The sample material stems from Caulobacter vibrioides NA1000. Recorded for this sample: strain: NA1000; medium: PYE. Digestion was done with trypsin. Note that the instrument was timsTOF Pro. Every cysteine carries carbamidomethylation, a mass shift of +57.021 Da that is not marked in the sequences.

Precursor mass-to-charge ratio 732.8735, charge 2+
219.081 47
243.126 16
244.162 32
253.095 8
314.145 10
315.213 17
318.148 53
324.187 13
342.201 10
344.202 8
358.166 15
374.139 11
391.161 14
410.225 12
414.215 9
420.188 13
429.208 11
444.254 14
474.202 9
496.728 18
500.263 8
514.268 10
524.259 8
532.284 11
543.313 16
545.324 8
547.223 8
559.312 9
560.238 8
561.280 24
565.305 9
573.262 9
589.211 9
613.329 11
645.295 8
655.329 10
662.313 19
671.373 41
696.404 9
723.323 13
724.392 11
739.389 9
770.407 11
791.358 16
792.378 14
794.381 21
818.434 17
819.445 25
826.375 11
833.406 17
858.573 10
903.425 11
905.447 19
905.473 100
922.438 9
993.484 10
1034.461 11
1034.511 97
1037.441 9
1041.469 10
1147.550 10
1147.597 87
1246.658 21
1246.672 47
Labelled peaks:
219.081,b2
244.162,y2
318.148,b3
342.201,internal-VLE
344.202,internal-MVL
391.161,internal-FQD
543.313,y5
565.305,y10-H2O 2+
671.373,y6
794.381,b7
818.434,y7
905.473,y8
922.438,b8
1034.511,y9
1037.441,b9
1147.597,y10
1246.672,y11
Possible identities:
* SMVLESFQDLAPK, confident, 99%
Modifications: none | Theoretical neutral mass: 1463.7330 Da | Precursor error: -0.4 ppm | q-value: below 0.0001 | Protein match: Oligoendopeptidase F (CCNA_03422, A0A0H3CEW3) | Location: 323-335 | Protein's organism: Caulobacter vibrioides | Order not shown by the fragments: S1-M2, L10-A11, P12-K13